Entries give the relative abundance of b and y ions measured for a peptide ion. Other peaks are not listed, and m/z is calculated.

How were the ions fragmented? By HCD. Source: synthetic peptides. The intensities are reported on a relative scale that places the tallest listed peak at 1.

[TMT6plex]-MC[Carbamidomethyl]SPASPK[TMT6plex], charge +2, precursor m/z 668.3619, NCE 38
[
361.211,0.42 = b1
376.276,0.24 = y1
473.328,1.00 = y2
521.241,0.32 = b2
560.361,0.25 = y3
608.273,0.46 = b3
631.398,0.11 = y4
728.450,0.54 = y5
776.363,0.19 = b5
815.482,0.27 = y6
863.395,0.42 = b6
975.513,0.20 = y7
]

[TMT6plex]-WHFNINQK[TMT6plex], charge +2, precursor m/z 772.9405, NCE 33
[
376.276,0.46 = y1
416.250,1.00 = b1
504.334,0.28 = y2
553.308,0.66 = b2
565.319,0.40 = y7++
618.377,0.66 = y3
700.377,0.35 = b3
731.461,0.31 = y4
814.420,0.39 = b4
845.504,0.69 = y5
927.504,0.27 = b5
992.573,0.69 = y6
1041.547,0.12 = b6
1129.632,0.80 = y7
1169.605,0.14 = b7
]

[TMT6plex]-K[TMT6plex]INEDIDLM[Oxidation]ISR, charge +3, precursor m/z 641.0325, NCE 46
[
175.119,0.43 = y1
262.151,0.11 = y2
294.218,0.19 = b1++
350.760,0.08 = b2++
375.235,0.10 = y3
407.781,0.13 = b3++
472.302,0.12 = b4++
529.816,1.00 = b5++
586.358,0.09 = b6++
587.428,0.09 = b1
635.354,0.07 = y5
643.871,0.95 = b7++
700.414,0.03 = b8++
700.512,0.01 = b2
814.555,0.01 = b3
1058.625,0.05 = b5
1286.736,0.03 = b7
1546.855,0.01 = b9
]

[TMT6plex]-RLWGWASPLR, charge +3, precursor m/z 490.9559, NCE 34
[
175.119,0.71 = y1
193.132,0.07 = y3++
193.639,0.09 = b1++
236.648,0.03 = y4++
250.181,0.04 = b2++
288.203,0.02 = y2
343.221,0.04 = b3++
365.206,0.02 = y6++
371.732,0.10 = b4++
385.256,0.19 = y3
386.271,0.05 = b1
464.771,0.14 = b5++
472.288,0.40 = y4
500.290,0.30 = b6++
543.325,0.62 = y5
543.806,1.00 = b7++
592.332,0.19 = b8++
648.874,0.45 = b9++
729.404,0.10 = y6
742.456,0.06 = b4
786.426,0.16 = y7
972.505,0.03 = y8
1085.589,0.02 = y9
1086.605,0.05 = b7
]

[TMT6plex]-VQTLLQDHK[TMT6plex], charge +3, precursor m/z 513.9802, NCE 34
[
257.171,0.78 = y2++
314.684,0.33 = y3++
329.239,0.11 = b1
376.276,0.85 = y1
378.714,0.15 = y4++
435.256,0.22 = y5++
457.297,0.22 = b2
491.798,0.04 = y6++
513.335,1.00 = y2
558.345,0.93 = b3
582.832,0.07 = b8++
628.362,0.56 = y3
671.429,0.96 = b4
756.420,0.26 = y4
784.513,0.41 = b5
869.504,0.07 = y5
912.572,0.07 = b6
1027.599,0.19 = b7
]

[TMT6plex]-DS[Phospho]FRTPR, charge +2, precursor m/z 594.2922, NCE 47
[
175.119,0.46 = y1
272.172,0.48 = y2
338.698,0.04 = y5++
345.197,1.00 = b1
373.219,0.51 = y3
408.186,0.01 = b4++
676.389,0.05 = y5
]

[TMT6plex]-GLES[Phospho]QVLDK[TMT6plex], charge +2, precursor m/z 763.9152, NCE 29
[
287.192,0.10 = b1
376.276,1.00 = y1
400.276,0.15 = b2
491.303,0.18 = y2
529.318,0.21 = b3
604.387,0.24 = y3
703.455,0.06 = y4
831.514,0.17 = y5
923.444,0.06 = b6
1036.528,0.04 = b7
1151.555,0.16 = b8
]

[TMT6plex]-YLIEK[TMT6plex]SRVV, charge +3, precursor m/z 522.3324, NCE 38
[
118.086,0.18 = y1
217.155,0.19 = y2
373.256,0.06 = y3
393.234,0.53 = b1
409.276,0.58 = y5++
460.288,0.11 = y4
473.798,0.10 = y6++
506.318,1.00 = b2
530.340,0.26 = y7++
553.355,0.76 = b5++
586.882,0.60 = y8++
596.871,0.44 = b6++
619.402,0.37 = b3
674.921,0.03 = b7++
748.444,0.18 = b4
817.546,0.05 = y5
946.588,0.06 = y6
1059.672,0.06 = y7
1172.756,0.05 = y8
]

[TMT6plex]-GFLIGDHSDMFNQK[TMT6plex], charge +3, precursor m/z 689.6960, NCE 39
[
287.192,0.07 = b1
376.276,0.57 = y1
434.260,0.23 = b2
485.271,0.27 = b7++
504.334,0.21 = y2
528.787,0.13 = b8++
547.344,0.42 = b3
586.301,1.00 = b9++
618.377,0.36 = y3
651.821,0.09 = b10++
660.428,0.23 = b4
717.450,0.12 = b5
765.446,0.24 = y4
782.377,0.02 = b12++
832.477,0.73 = b6
896.486,0.10 = y5
1011.513,0.09 = y6
1098.545,0.08 = y7
1171.594,0.02 = b9
]

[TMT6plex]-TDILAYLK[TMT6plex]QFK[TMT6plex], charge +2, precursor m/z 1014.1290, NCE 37
[
331.218,0.14 = b1
376.276,0.63 = y1
446.245,1.00 = b2
523.344,0.23 = y2
559.329,0.45 = b3
651.403,0.26 = y3
672.413,0.59 = b4
743.450,0.48 = b5
752.961,0.22 = b9++
906.513,0.31 = b6
1008.661,0.37 = y4
1019.597,0.24 = b7
1121.745,0.26 = y5
1284.808,0.38 = y6
1355.845,0.53 = y7
1468.929,0.23 = y8
1582.013,0.16 = y9
]

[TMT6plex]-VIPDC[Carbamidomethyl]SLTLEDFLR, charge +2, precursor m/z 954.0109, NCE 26
[
329.239,0.43 = b1
435.271,0.29 = y3
442.323,1.00 = b2
654.402,0.29 = b4
1253.620,0.14 = y10
1465.699,0.43 = y12
]

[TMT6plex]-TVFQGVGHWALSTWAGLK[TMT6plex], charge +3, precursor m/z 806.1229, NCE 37
[
376.276,0.77 = y1
430.286,0.17 = b2
489.360,0.21 = y2
528.295,1.00 = b8++
546.381,0.58 = y3
577.355,0.20 = b3
617.418,0.63 = y4
621.335,0.66 = b9++
656.854,0.96 = b10++
705.413,0.18 = b4
713.396,0.41 = b11++
762.435,0.33 = b5
803.498,0.40 = y5
861.503,0.36 = b6
904.545,0.33 = y6
918.525,0.87 = b7
991.577,0.36 = y7
1175.699,0.19 = y9
]

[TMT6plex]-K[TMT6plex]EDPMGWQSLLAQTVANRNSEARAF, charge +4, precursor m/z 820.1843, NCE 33
[
166.086,0.01 = y1
358.739,0.02 = b2++
416.252,1.00 = b3++
464.262,0.05 = y4
464.779,0.02 = b4++
530.299,0.05 = b5++
558.810,0.05 = b6++
651.849,0.04 = b7++
715.879,0.04 = b8++
732.371,0.01 = y13++
759.395,0.05 = b9++
767.890,0.04 = y14++
824.432,0.04 = y15++
831.498,0.03 = b3
872.479,0.02 = b11++
880.974,0.02 = y16++
907.997,0.01 = b12++
924.490,0.08 = y17++
938.825,0.01 = b21+++
988.519,0.05 = y18++
1081.559,0.02 = y19++
1110.069,0.03 = y20++
1224.116,0.28 = y22++
]